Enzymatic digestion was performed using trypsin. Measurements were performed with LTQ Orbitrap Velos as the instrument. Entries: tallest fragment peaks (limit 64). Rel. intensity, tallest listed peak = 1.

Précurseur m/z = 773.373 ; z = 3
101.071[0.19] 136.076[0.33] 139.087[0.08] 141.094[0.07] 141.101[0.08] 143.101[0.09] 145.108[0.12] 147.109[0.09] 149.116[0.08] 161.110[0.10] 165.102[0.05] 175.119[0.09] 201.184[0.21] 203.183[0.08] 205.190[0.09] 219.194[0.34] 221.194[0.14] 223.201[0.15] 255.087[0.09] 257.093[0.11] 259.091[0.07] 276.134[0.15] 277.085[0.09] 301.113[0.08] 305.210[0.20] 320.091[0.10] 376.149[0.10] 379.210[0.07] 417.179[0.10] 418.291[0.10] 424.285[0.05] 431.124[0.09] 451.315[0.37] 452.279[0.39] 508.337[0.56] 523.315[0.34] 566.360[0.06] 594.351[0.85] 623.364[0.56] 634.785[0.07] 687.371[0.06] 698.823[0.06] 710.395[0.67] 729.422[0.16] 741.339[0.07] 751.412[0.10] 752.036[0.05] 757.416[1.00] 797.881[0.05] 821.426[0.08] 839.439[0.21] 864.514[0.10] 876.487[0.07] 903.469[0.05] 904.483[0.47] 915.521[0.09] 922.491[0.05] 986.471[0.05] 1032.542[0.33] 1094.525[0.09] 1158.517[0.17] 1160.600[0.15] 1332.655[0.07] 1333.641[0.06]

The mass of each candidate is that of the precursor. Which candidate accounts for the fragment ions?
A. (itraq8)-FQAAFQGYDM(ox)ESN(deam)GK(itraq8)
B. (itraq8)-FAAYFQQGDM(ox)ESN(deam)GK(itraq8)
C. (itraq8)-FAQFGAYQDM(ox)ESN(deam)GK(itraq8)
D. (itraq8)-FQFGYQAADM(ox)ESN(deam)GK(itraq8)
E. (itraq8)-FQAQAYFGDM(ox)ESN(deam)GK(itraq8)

B
Series b and y, matched ions: 8 for A, 15 for B, 9 for C, 8 for D and 10 for E.

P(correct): 0.99
Fragment ions:
b4 757.416
b3 594.351
y4 710.395
y3 623.364
y2 508.337
b5 904.483
b1 452.279
y1 451.315
b2 523.315
b6 1032.542
immonium Y 136.076
y5 839.439
cleaved tag 305.210
immonium Q 101.071
y8 1158.517
a4 729.422
b7 1160.600
internal FQ 276.134
internal GDM(ox) 320.091
y8-CH4SO 1094.525
internal M(ox)E 277.085
y5-H2O 821.426
internal QGD 301.113
b9 1332.655
y9-H2O++ 634.785
a5 876.487
y10-H2O++ 698.823
a3 566.360
a1 424.285
y6 986.471